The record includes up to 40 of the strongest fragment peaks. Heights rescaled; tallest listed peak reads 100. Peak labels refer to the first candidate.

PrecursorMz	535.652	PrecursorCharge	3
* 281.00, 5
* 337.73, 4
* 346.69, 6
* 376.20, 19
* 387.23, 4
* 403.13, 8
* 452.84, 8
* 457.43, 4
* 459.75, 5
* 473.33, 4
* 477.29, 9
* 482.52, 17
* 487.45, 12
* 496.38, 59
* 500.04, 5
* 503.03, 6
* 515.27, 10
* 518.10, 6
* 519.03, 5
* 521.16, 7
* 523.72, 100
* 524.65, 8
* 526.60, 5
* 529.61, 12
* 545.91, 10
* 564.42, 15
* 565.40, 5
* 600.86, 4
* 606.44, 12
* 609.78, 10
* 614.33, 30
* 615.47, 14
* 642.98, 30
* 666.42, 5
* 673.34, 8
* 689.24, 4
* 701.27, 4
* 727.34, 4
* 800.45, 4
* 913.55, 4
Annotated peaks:
376.20 y1 +K[TMT6plex]
477.29 y2 +T
564.42 y3 +S
346.69 y4 2+ +Q
452.84 y6 2+ +VL
496.38 y7 2+ +S
545.91 y8 2+ +V
609.78 y9 2+ +Q
666.42 y10 2+ +L
387.23 b4
515.27 b5 +Q
614.33 b6 +V
701.27 b7 +S
800.45 b8 +V
913.55 b9 +L
457.43 b9 2+
487.45 y7-H2O 2+
600.86 y9-H2O 2+
606.44 b12-H2O 2+
529.61 p-H2O 3+
565.40 y3 M+1
Proposed sequence: SSVLQVSVLQSTK[TMT6plex], very strong
Mods: a TMT 6/10/11-plex tag on K13 | Chemical formula: C67[13C]4H126N17[15N]O23 | From protein: 2',5'-phosphodiesterase 12 (PDE12, Q6L8Q7) | Protein's organism: Homo sapiens | Neutral mass: 1603.934 Da

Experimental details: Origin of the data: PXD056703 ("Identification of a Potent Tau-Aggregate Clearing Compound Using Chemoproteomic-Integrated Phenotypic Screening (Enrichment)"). Taxonomy: Homo sapiens. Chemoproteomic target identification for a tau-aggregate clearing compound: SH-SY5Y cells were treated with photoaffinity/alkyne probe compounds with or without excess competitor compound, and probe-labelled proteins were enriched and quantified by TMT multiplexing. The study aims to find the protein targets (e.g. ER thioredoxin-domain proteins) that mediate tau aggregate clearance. The sample: strain: SH-SY5Y; material: cell lysate; extract: streptavidin enrichment of probe-labelled proteins. Enzyme used for proteolysis: trypsin. Which instrument and fragmentation? Orbitrap Fusion Lumos and CID. MS2 resolution: low (0.5 m/z tolerance).